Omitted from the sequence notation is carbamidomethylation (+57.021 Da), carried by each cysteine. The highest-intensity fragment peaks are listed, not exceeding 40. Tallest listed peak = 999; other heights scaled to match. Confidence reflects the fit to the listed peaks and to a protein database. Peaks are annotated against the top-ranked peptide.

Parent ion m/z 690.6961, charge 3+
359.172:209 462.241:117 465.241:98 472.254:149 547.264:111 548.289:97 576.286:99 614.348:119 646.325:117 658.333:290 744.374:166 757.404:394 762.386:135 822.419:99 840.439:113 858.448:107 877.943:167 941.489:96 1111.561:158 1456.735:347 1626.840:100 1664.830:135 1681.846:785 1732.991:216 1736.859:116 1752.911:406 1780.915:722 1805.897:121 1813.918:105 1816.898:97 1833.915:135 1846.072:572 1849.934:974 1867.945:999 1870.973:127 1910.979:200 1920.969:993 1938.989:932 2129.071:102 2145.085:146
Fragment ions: 614.348 y6, 472.254 b4, 658.333 b5 +W, 757.404 b6 +V, 858.448 b7 +T, 1456.735 b12, 1681.846 b14 +PQ, 1780.915 b15 +V, 1867.945 b16 +S, 1938.989 b17 +A, 840.439 b7-H2O, 941.489 b8-H2O, 1664.830 b14-NH3, 1849.934 b16-H2O, 1920.969 b17-H2O, 1752.911 a15, 1910.979 a17, 359.172 internal PNF, 547.264 internal NFWV
Possible peptides:
#1 IPNFWVTTFVNHPQVSAL	99%
Mods: none
Calculated monoisotopic mass: 2069.0734 Da
Mass error: -3.4 ppm
Explained intensity: 72%
Bond coverage: 9 of 17
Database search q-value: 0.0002
Measured neutral mass: 2069.066 Da
Peptide ends: one end was not made by the enzyme
Stretches of unproven order: I1-F4, T8-H12, P13-Q14

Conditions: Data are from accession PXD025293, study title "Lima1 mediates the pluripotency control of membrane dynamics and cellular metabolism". Sample source (organism): Mus musculus. The sample: treatment: proximity-dependent biotinylation of Lima1 interactors; extract: anti-biotin antibody enrichment of biotinylated peptides. Protein digestion was performed with trypsin. Mass spectrometer: timsTOF Pro. Fragment m/z values are singly charged equivalents where a charge could be assigned, and as recorded otherwise.